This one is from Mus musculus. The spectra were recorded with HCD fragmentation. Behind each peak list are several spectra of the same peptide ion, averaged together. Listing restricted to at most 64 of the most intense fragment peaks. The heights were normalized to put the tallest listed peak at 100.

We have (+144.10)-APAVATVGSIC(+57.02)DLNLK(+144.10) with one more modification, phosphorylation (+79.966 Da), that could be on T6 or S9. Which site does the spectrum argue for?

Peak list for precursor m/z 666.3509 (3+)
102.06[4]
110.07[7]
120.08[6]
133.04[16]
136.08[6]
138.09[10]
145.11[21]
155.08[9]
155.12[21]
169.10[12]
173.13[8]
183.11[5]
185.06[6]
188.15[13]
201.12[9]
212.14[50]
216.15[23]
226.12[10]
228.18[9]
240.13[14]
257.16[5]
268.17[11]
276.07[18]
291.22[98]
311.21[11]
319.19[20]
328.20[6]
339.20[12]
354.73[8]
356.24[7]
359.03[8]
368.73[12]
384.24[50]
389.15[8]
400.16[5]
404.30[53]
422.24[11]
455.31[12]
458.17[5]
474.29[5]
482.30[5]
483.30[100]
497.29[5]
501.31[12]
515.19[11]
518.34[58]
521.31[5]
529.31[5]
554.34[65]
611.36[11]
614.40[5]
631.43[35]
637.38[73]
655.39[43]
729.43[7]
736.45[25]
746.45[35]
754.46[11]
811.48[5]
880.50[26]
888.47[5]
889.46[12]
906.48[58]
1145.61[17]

A modification at S9 accounts for b6 at 655.39, b7 at 754.46 and b8 at 811.48, whereas one at T6 does not. Result: site S9, (+144.10)-APAVATVGS(+79.97)IC(+57.02)DLNLK(+144.10).

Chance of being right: 0.99
Fragment ions:
- 133.04: imm(C(cam))
- 145.11: cleaved tag
- 169.10: int(PA)
- 173.13: int(TV-CO)
- 183.11: int(TV-H2O)
- 188.15: a1
- 201.12: int(TV)
- 216.15: b1
- 268.17: int(PAV)
- 276.07: int(C(+57.02)D)
- 291.22: y1
- 339.20: int(PAVA)
- 356.24: a3
- 384.24: b3
- 389.15: int(IC(+57.02)D)
- 404.30: y2
- 455.31: a4
- 483.30: b4
- 501.31: y3-NH3
- 518.34: y3
- 554.34: b5
- 614.40: y4-NH3
- 631.43: y4
- 637.38: b6-H2O
- 655.39: b6
- 729.43: y5-NH3
- 736.45: b7-H2O
- 746.45: y5
- 754.46: b7
- 811.48: b8
- 880.50: b9-H3PO4
- 888.47: y6-H2O
- 889.46: y6-NH3
- 906.48: y6
- 1145.61: y9-H3PO4